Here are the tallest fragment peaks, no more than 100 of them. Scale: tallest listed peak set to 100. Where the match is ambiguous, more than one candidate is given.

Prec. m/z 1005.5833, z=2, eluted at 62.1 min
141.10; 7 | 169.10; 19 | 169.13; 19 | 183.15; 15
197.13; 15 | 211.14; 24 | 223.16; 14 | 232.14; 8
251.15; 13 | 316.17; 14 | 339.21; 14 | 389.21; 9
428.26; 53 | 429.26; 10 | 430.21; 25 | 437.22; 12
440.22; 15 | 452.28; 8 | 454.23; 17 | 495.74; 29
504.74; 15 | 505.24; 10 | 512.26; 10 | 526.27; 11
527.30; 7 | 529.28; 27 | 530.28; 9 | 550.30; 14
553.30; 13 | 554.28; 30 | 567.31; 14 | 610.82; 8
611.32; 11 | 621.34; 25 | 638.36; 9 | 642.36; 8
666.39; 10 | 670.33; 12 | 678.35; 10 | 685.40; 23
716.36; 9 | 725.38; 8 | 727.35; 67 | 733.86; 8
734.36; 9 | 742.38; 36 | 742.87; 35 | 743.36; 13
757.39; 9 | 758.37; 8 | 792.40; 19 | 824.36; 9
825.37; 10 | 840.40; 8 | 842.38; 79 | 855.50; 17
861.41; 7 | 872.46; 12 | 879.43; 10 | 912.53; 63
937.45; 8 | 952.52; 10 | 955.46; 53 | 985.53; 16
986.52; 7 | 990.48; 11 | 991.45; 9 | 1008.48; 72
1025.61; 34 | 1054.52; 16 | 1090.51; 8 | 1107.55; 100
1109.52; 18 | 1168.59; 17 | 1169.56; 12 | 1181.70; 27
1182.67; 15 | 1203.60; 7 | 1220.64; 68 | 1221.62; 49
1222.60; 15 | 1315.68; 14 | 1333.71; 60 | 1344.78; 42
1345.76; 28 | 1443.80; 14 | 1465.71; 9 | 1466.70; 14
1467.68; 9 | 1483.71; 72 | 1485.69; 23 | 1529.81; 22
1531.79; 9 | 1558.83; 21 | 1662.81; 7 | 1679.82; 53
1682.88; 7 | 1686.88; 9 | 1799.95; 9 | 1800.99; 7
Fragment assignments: 232.14: y2 +GR; 428.26: y4 +PV; 685.40: y7 +GTV; 855.50: y9 +GI; 912.53: y10 +G; 1025.61: y11 +I; 1181.70: y12 +K(fo); 1344.78: y13 +Y; 211.14: b2 +LP; 452.28: b4 +LQ; 567.31: b5 +D; 666.39: b6 +V; 985.53: b8 +YK(fo); 183.15: a2
Call: LPLQDVYK(fo)IGGIGTVPVGR (fairly confident)
Mods: formylation on K8
Elemental formula: C92H152N24O26
Theoretical neutral mass: 2009.1310 Da
Matched intensity: 17%
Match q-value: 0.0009
Residues the ladder does not order: L1-P2, L3-Q4, G11-I12, G13-V15, P16-V17, G18-R19

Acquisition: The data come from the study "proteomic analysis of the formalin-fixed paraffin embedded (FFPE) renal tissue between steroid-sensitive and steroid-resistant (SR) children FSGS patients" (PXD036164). In terms of species, the sample is from Homo sapiens. The sample: material: kidney biopsy, formalin-fixed paraffin-embedded; clinical group: focal segmental glomerulosclerosis (children). Protein digestion was performed with trypsin. Fragmentation by HCD; spectra measured on Q Exactive HF.